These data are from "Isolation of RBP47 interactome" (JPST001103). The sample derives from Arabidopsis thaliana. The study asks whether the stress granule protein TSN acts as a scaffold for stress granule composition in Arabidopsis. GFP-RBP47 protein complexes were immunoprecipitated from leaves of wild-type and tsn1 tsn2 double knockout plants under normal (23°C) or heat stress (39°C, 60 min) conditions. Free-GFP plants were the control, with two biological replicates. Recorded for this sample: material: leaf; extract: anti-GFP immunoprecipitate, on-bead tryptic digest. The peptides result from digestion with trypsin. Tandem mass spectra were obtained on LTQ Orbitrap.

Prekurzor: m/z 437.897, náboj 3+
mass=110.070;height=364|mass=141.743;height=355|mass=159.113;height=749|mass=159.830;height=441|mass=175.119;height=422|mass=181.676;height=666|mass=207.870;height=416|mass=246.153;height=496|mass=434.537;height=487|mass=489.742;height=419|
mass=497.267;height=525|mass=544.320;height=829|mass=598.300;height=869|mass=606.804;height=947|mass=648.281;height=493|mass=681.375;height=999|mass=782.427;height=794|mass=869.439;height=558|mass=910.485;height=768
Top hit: VSNTQTHQVAAR
How sure: near certain, 99%
Competing matches: none in contention
Monoisotopic mass: 1310.6691 Da | Intensity explained: 67% | Backbone bonds with an ion: 7 of 11 | Observed mass: 1310.669 Da
Matched peaks: 110.070 is immonium H | 159.113 is a(2) | 175.119 is y(1) | 246.153 is y(2) | 497.267 is y(9)-H2O 2+ | 544.320 is y(5) | 598.300 is y(11)-NH3 2+ | 606.804 is y(11) 2+ | 681.375 is y(6) | 782.427 is y(7) | 910.485 is y(8)